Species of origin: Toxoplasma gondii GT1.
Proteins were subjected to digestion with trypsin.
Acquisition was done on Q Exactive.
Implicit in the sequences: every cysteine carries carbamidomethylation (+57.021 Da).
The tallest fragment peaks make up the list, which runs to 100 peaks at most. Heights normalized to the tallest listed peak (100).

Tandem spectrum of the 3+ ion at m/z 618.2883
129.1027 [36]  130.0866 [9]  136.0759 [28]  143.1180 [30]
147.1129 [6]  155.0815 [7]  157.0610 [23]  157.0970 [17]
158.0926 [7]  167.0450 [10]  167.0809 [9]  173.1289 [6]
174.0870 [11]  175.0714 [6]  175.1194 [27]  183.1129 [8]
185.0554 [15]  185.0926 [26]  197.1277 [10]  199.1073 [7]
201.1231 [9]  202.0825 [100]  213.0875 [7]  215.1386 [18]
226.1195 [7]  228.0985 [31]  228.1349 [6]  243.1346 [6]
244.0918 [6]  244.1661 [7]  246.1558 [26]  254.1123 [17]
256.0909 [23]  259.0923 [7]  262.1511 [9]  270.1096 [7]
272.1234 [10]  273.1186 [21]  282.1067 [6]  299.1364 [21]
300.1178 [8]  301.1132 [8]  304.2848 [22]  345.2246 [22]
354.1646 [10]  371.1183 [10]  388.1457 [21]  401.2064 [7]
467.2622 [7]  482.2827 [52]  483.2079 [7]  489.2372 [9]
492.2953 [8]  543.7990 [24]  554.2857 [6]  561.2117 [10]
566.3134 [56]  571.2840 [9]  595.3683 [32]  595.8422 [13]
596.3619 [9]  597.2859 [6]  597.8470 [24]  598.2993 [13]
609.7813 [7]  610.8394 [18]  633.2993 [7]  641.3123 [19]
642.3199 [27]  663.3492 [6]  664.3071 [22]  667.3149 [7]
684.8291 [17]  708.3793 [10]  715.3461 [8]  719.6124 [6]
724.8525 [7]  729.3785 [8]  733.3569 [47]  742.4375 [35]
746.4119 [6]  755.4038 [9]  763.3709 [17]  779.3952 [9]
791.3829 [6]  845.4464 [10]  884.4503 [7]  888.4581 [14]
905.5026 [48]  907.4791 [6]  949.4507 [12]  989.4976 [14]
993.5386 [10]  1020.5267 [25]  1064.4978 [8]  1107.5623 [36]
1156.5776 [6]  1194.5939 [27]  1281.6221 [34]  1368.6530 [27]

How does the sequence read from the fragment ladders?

A precursor at m/z 618.2883 with charge 3+ means a neutral mass of 1851.843 Da.

Reading the y ions from the C-terminus, with water plus a proton (19.018) as the start:
y1 175.1194: +156.1016 = R
y2 246.1558: +71.0364 = A
y3 345.2246: +99.0688 = V
y4 482.2827: +137.0581 = H
y5 595.3683: +113.0856 = L/I
y6 742.4375: +147.0692 = F
y7 905.5026: +163.0651 = Y
y8 1020.5267: +115.0241 = D
y9 1107.5623: +87.0356 = S
y10 1194.5939: +87.0316 = S
y11 1281.6221: +87.0282 = S
y12 1368.6530: +87.0309 = S
From the final y ion to the full peptide (MH+): 484.20 = a gap, left open

The b ladder begins at 1.007 (a proton) and is read from the N-terminus:
b2 202.0825: +201.0752 = a gap (could be N + S, in either order)
b3 273.1186: +71.0361 = A
b4 388.1457: +115.0271 = D

Given the precursor mass, the b ion at 388.1457 and the y ion at 1368.6530 break bonds that are 97.06 apart: P

Reading, N- to C-terminus: [gap 201.0752]ADPSSSSDYFLHVAR (unresolved stretches are given as masses). Leu and Ile weigh the same, so both are written L.

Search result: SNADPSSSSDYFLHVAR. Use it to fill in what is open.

201.0752 = SN (calculated 201.075)
Total: 1851.839 Da calculated, 1851.843 Da from the precursor.

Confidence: near certain
What each peak is: imm(Y) = 136.08, internal SS-H2O = 157.06, internal PS-CO = 157.10, y1-NH3 = 158.09, internal PS-H2O = 167.08, a2 = 174.09, internal SS = 175.07, y1 = 175.12, b2-NH3 = 185.06, internal PS = 185.09, b2 = 202.08, internal DP = 213.09, y2 = 246.16, internal PSS-H2O = 254.11, b3-NH3 = 256.09, internal PSS = 272.12, b3 = 273.12, internal DPS-H2O = 282.11, internal DPS = 300.12, internal NAD = 301.11, y3 = 345.22, b4-NH3 = 371.12, b4 = 388.15, y4 = 482.28, y9++ = 554.29, internal PSSSSD = 561.21, y5 = 595.37, y11++ = 641.31, y12++ = 684.83, y13-NH3++ = 724.85, y13++ = 733.36, y6 = 742.44, y7 = 905.50, y8 = 1020.53, y9 = 1107.56, y10 = 1194.59, y11 = 1281.62, y12 = 1368.65